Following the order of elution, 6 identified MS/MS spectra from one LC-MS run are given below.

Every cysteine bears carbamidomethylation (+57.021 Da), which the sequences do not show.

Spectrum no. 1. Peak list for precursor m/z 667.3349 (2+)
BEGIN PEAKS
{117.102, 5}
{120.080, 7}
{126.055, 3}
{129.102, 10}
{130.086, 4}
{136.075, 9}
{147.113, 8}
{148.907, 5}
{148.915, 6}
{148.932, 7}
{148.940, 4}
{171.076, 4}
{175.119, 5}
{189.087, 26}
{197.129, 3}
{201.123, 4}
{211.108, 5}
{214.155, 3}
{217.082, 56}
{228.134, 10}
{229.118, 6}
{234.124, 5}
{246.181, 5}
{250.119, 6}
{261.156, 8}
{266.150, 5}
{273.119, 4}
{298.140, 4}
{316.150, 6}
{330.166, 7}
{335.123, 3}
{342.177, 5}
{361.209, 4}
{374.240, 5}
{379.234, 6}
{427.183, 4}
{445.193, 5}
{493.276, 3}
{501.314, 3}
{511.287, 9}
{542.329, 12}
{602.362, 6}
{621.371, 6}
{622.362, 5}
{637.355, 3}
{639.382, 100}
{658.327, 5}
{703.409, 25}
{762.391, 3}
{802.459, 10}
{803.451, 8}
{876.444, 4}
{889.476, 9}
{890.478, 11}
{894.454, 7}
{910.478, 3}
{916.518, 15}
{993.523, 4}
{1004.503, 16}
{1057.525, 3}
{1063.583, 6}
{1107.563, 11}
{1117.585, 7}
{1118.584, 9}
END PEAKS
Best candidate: SELDSYPPALNK (confidence 99%)
Peaks accounted for:
BEGIN PEAKS
{117.102, 5} = none
{120.080, 7} = none
{126.055, 3} = none
{129.102, 10} = y1-18
{130.086, 4} = y1-17
{136.075, 9} = imm. Y
{147.113, 8} = y1
{148.907, 5} = none
{148.915, 6} = none
{148.932, 7} = none
{148.940, 4} = none
{171.076, 4} = none
{175.119, 5} = none
{189.087, 26} = a2
{197.129, 3} = none
{201.123, 4} = LD-28 internal
{211.108, 5} = none
{214.155, 3} = none
{217.082, 56} = b2
{228.134, 10} = none
{229.118, 6} = LD internal
{234.124, 5} = none
{246.181, 5} = none
{250.119, 6} = none
{261.156, 8} = y2
{266.150, 5} = PPA internal
{273.119, 4} = none
{298.140, 4} = LDS-18 internal
{316.150, 6} = LDS internal
{330.166, 7} = b3
{335.123, 3} = none
{342.177, 5} = none
{361.209, 4} = none
{374.240, 5} = y3
{379.234, 6} = PPAL internal
{427.183, 4} = b4-18
{445.193, 5} = b4
{493.276, 3} = PPALN internal
{501.314, 3} = none
{511.287, 9} = none
{542.329, 12} = y5
{602.362, 6} = none
{621.371, 6} = none
{622.362, 5} = none
{637.355, 3} = none
{639.382, 100} = y6
{658.327, 5} = parent-18^2
{703.409, 25} = none
{762.391, 3} = none
{802.459, 10} = none
{803.451, 8} = none
{876.444, 4} = none
{889.476, 9} = y8
{890.478, 11} = none
{894.454, 7} = none
{910.478, 3} = none
{916.518, 15} = none
{993.523, 4} = none
{1004.503, 16} = y9
{1057.525, 3} = none
{1063.583, 6} = none
{1107.563, 11} = none
{1117.585, 7} = y10
{1118.584, 9} = y10 M+1
END PEAKS
Probable co-eluting peptide: VQNVEQLYDVK [z=2] - b2 228.134, y2 246.181, b3 342.177, y3 361.209, y5 637.355, y7 894.454, y8 993.523, y9 1107.563

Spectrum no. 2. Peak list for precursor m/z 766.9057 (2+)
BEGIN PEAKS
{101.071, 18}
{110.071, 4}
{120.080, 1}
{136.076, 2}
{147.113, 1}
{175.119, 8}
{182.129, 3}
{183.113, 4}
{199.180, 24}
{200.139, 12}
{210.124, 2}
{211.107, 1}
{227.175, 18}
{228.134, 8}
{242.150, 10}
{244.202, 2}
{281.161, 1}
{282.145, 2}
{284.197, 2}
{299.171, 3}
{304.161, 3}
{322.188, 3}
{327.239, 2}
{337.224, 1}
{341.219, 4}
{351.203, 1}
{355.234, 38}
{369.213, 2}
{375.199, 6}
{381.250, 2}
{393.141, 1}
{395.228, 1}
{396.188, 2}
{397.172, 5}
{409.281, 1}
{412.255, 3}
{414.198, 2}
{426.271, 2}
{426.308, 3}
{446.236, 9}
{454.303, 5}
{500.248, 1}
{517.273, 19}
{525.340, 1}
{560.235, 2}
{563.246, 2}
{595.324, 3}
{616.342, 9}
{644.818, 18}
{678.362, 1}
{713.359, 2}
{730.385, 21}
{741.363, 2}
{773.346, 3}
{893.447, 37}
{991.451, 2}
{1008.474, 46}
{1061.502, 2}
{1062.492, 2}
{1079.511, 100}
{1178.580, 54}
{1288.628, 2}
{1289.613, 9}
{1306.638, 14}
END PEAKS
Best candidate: LLQVADYNVAAAER (confidence 99%)
Peaks accounted for:
BEGIN PEAKS
{101.071, 18} = imm. Q
{110.071, 4} = none
{120.080, 1} = none
{136.076, 2} = imm. Y
{147.113, 1} = none
{175.119, 8} = y1
{182.129, 3} = none
{183.113, 4} = none
{199.180, 24} = a2
{200.139, 12} = QV-28 internal
{210.124, 2} = none
{211.107, 1} = none
{227.175, 18} = b2
{228.134, 8} = QV internal
{242.150, 10} = LQ internal
{244.202, 2} = none
{281.161, 1} = none
{282.145, 2} = none
{284.197, 2} = none
{299.171, 3} = QVA internal
{304.161, 3} = y2
{322.188, 3} = none
{327.239, 2} = a3
{337.224, 1} = b3-18
{341.219, 4} = LQV internal
{351.203, 1} = none
{355.234, 38} = b3
{369.213, 2} = none
{375.199, 6} = y3
{381.250, 2} = none
{393.141, 1} = DYN internal
{395.228, 1} = none
{396.188, 2} = none
{397.172, 5} = none
{409.281, 1} = none
{412.255, 3} = LQVA internal
{414.198, 2} = QVAD internal
{426.271, 2} = none
{426.308, 3} = a4
{446.236, 9} = y4
{454.303, 5} = b4
{500.248, 1} = y5-17
{517.273, 19} = y5
{525.340, 1} = b5
{560.235, 2} = none
{563.246, 2} = none
{595.324, 3} = none
{616.342, 9} = y6
{644.818, 18} = y12-18^2
{678.362, 1} = none
{713.359, 2} = y7-17
{730.385, 21} = y7
{741.363, 2} = none
{773.346, 3} = none
{893.447, 37} = y8
{991.451, 2} = y9-17
{1008.474, 46} = y9
{1061.502, 2} = y10-18
{1062.492, 2} = y10-17
{1079.511, 100} = y10
{1178.580, 54} = y11
{1288.628, 2} = y12-18
{1289.613, 9} = y12-17
{1306.638, 14} = y12
END PEAKS
Probable co-eluting peptide: LAHYANAATDIEFHM(+15.99)PFGFK [z=3] - y1 147.113, b3 322.188, y3 351.203, y5 595.324, b7 741.363

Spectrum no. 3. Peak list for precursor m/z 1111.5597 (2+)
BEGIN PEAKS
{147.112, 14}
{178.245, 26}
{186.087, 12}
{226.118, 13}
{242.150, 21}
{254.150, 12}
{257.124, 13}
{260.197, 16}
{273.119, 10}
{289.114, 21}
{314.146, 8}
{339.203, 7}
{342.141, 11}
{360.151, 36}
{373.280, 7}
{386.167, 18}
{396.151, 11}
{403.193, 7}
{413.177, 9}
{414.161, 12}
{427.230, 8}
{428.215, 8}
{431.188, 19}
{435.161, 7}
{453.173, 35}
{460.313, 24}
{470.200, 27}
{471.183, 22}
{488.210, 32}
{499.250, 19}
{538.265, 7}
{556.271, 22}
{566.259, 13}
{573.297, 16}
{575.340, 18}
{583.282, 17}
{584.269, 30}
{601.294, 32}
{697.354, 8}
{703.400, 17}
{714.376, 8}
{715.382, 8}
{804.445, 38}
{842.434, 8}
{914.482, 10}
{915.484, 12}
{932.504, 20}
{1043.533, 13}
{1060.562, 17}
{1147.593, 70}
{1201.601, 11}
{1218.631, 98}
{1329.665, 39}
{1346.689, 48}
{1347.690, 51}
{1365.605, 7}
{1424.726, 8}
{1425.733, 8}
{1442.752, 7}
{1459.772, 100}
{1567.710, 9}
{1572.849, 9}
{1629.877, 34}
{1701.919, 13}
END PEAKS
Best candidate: SSNAAGILQASQQTQDSLM(+15.99)KK (confidence 90%)
Peaks accounted for:
BEGIN PEAKS
{147.112, 14} = y1
{178.245, 26} = none
{186.087, 12} = none
{226.118, 13} = none
{242.150, 21} = AGI internal
{254.150, 12} = none
{257.124, 13} = NAA internal
{260.197, 16} = none
{273.119, 10} = SNA internal
{289.114, 21} = b3
{314.146, 8} = NAAG internal
{339.203, 7} = none
{342.141, 11} = b4-18
{360.151, 36} = b4
{373.280, 7} = none
{386.167, 18} = none
{396.151, 11} = none
{403.193, 7} = a5
{413.177, 9} = b5-18
{414.161, 12} = b5-17
{427.230, 8} = none
{428.215, 8} = none
{431.188, 19} = b5
{435.161, 7} = none
{453.173, 35} = none
{460.313, 24} = none
{470.200, 27} = b6-18
{471.183, 22} = b6-17
{488.210, 32} = b6
{499.250, 19} = none
{538.265, 7} = none
{556.271, 22} = none
{566.259, 13} = none
{573.297, 16} = a7
{575.340, 18} = none
{583.282, 17} = b7-18
{584.269, 30} = b7-17
{601.294, 32} = b7
{697.354, 8} = b8-17
{703.400, 17} = none
{714.376, 8} = b8
{715.382, 8} = none
{804.445, 38} = none
{842.434, 8} = b9
{914.482, 10} = none
{915.484, 12} = none
{932.504, 20} = none
{1043.533, 13} = none
{1060.562, 17} = none
{1147.593, 70} = none
{1201.601, 11} = none
{1218.631, 98} = none
{1329.665, 39} = none
{1346.689, 48} = none
{1347.690, 51} = none
{1365.605, 7} = none
{1424.726, 8} = none
{1425.733, 8} = none
{1442.752, 7} = none
{1459.772, 100} = none
{1567.710, 9} = none
{1572.849, 9} = none
{1629.877, 34} = none
{1701.919, 13} = none
END PEAKS

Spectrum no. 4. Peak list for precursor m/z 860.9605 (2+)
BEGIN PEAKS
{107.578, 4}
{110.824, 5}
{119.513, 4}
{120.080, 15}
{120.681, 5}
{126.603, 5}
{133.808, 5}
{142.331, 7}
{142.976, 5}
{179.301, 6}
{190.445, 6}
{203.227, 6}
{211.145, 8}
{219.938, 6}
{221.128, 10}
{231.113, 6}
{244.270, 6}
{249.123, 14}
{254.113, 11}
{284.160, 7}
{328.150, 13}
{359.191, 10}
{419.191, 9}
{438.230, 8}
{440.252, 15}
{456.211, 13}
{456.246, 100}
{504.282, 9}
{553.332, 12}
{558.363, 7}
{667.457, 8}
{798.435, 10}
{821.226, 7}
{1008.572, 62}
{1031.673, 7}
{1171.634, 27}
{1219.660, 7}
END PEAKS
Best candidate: FTSTLYPITQIPPDK (confidence 90%)
Peaks accounted for:
BEGIN PEAKS
{107.578, 4} = none
{110.824, 5} = none
{119.513, 4} = none
{120.080, 15} = imm. F
{120.681, 5} = none
{126.603, 5} = none
{133.808, 5} = none
{142.331, 7} = none
{142.976, 5} = none
{179.301, 6} = none
{190.445, 6} = none
{203.227, 6} = none
{211.145, 8} = PI internal
{219.938, 6} = none
{221.128, 10} = a2
{231.113, 6} = b2-18
{244.270, 6} = none
{249.123, 14} = b2
{254.113, 11} = none
{284.160, 7} = none
{328.150, 13} = none
{359.191, 10} = y3
{419.191, 9} = b4-18
{438.230, 8} = y4-18
{440.252, 15} = PITQ internal
{456.211, 13} = none
{456.246, 100} = y4
{504.282, 9} = none
{553.332, 12} = PITQI internal
{558.363, 7} = none
{667.457, 8} = none
{798.435, 10} = y7
{821.226, 7} = none
{1008.572, 62} = y9
{1031.673, 7} = none
{1171.634, 27} = y10
{1219.660, 7} = none
END PEAKS

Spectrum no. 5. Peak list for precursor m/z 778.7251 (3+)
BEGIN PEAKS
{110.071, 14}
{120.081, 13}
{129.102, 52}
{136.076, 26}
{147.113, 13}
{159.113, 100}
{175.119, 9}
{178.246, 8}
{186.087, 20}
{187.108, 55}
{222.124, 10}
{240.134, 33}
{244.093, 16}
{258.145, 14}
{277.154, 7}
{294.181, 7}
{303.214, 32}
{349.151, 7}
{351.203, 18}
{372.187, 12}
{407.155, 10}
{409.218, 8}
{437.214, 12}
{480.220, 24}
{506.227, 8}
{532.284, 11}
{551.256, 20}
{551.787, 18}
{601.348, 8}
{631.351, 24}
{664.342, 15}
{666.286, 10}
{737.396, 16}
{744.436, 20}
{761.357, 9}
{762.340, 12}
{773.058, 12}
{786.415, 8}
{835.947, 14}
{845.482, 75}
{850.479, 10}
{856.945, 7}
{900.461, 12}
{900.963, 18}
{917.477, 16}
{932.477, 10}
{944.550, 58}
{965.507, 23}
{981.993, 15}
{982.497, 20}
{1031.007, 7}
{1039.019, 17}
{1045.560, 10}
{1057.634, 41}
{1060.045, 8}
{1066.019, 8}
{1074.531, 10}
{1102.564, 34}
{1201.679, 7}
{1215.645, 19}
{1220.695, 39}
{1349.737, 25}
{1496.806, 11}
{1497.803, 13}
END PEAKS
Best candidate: SVANYSDTFEYLVTLVNDKR (confidence 99%)
Peaks accounted for:
BEGIN PEAKS
{110.071, 14} = none
{120.081, 13} = imm. F
{129.102, 52} = none
{136.076, 26} = imm. Y
{147.113, 13} = none
{159.113, 100} = a2
{175.119, 9} = y1
{178.246, 8} = none
{186.087, 20} = AN internal
{187.108, 55} = b2
{222.124, 10} = none
{240.134, 33} = b3-18
{244.093, 16} = none
{258.145, 14} = b3
{277.154, 7} = YL internal
{294.181, 7} = none
{303.214, 32} = y2
{349.151, 7} = ANY internal
{351.203, 18} = none
{372.187, 12} = b4
{407.155, 10} = none
{409.218, 8} = none
{437.214, 12} = none
{480.220, 24} = none
{506.227, 8} = none
{532.284, 11} = y4
{551.256, 20} = none
{551.787, 18} = none
{601.348, 8} = none
{631.351, 24} = y5
{664.342, 15} = none
{666.286, 10} = none
{737.396, 16} = none
{744.436, 20} = y6
{761.357, 9} = none
{762.340, 12} = none
{773.058, 12} = none
{786.415, 8} = none
{835.947, 14} = none
{845.482, 75} = y7
{850.479, 10} = none
{856.945, 7} = y14^2
{900.461, 12} = y15^2
{900.963, 18} = y15^2 M+1
{917.477, 16} = none
{932.477, 10} = none
{944.550, 58} = y8
{965.507, 23} = none
{981.993, 15} = y16^2
{982.497, 20} = y16^2 M+1
{1031.007, 7} = none
{1039.019, 17} = y17^2
{1045.560, 10} = none
{1057.634, 41} = y9
{1060.045, 8} = none
{1066.019, 8} = y18-17^2
{1074.531, 10} = y18^2
{1102.564, 34} = none
{1201.679, 7} = none
{1215.645, 19} = none
{1220.695, 39} = y10
{1349.737, 25} = y11
{1496.806, 11} = y12
{1497.803, 13} = y12 M+1
END PEAKS
Probable co-eluting peptide: EKNEYVENILHDISWLGFK [z=3] - y1 147.113, y2 294.181, y3 351.203, y6 737.396, y7 850.479, y8 965.507, y9 1102.564, y10 1215.645

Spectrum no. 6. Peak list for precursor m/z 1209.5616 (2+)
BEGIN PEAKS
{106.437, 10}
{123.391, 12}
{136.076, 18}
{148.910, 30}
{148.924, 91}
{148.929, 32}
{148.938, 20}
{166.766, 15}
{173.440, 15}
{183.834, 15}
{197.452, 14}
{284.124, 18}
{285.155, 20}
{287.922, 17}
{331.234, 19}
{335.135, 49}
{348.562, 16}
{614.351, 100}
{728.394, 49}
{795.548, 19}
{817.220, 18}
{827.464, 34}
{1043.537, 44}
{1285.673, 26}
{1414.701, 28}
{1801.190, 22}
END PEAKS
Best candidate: YGNLFDMYEEITDVNPGELAK (confidence 90%)
Peaks accounted for:
BEGIN PEAKS
{106.437, 10} = none
{123.391, 12} = none
{136.076, 18} = imm. Y
{148.910, 30} = none
{148.924, 91} = none
{148.929, 32} = none
{148.938, 20} = none
{166.766, 15} = none
{173.440, 15} = none
{183.834, 15} = none
{197.452, 14} = none
{284.124, 18} = PGE internal
{285.155, 20} = GNL internal
{287.922, 17} = none
{331.234, 19} = y3
{335.135, 49} = b3
{348.562, 16} = none
{614.351, 100} = y6
{728.394, 49} = y7
{795.548, 19} = none
{817.220, 18} = none
{827.464, 34} = y8
{1043.537, 44} = y10
{1285.673, 26} = y12
{1414.701, 28} = y13
{1801.190, 22} = none
END PEAKS

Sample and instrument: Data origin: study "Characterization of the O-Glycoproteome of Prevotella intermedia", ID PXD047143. Species sampled: Prevotella intermedia ATCC 25611 = DSM 20706. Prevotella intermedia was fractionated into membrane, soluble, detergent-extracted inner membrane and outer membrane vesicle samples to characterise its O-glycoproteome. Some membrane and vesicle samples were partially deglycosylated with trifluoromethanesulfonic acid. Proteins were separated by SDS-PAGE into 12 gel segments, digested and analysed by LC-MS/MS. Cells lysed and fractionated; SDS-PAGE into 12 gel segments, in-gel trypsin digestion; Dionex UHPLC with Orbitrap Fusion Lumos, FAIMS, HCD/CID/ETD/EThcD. Experimental condition: strain: ATCC 25611. The protein sample was treated with trypsin for digestion. The instrument was Orbitrap Fusion Lumos.